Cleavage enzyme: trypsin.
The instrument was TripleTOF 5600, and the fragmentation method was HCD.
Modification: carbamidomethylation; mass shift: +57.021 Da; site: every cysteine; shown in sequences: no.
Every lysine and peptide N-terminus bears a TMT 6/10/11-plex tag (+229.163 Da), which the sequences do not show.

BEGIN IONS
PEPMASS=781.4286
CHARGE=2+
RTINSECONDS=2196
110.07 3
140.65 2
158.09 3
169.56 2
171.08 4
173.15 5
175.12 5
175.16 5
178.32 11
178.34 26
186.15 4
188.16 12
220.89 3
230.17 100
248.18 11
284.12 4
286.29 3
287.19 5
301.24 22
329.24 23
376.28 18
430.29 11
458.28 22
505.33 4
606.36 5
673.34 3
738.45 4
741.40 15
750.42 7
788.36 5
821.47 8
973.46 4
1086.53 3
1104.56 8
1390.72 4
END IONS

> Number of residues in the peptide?
11 amino acid residues.

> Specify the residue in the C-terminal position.
It is lysine (K).

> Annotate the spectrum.
y(1) = 376.28; y(2) = 505.33; y(3) = 606.36; y(5) = 750.42; y(6) = 821.47; y(9) = 1104.56; b(1) = 329.24; b(2) = 458.28; b(5) = 741.40; a(1) = 301.24; a(2) = 430.29; internal PAD = 284.12; cleaved tag = 230.17

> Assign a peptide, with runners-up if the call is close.
1. VEPADASGTEK - 0.99

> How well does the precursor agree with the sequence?
m/z (calc) = 781.4273; error = +1.6 ppm.

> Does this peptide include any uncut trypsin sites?
Missed sites: 0.

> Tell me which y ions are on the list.
y1, y2, y3, y5, y6 and y9.

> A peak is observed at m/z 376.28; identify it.
At m/z 376.28: y(1), corresponding to the last residue (K), charge 1+.